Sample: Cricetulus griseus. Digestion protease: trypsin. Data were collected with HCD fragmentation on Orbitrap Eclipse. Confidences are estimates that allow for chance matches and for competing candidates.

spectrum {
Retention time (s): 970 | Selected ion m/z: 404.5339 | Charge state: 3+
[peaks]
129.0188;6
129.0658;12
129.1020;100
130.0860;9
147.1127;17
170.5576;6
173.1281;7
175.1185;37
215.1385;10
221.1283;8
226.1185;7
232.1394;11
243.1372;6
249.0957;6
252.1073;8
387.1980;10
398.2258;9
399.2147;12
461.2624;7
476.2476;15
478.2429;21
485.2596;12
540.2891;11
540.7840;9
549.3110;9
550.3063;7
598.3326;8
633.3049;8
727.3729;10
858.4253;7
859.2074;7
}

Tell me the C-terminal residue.
R, arginine.

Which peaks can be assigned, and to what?
y1 +R at 175.1185 | y3 +SH at 399.2147 | y5 +SF at 633.3049 | y7 +PQ at 858.4253 | y8^2 +P at 478.2429

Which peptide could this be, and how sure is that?
QQPPQSFSHR
Estimated probability: 99%
Other contenders: n/a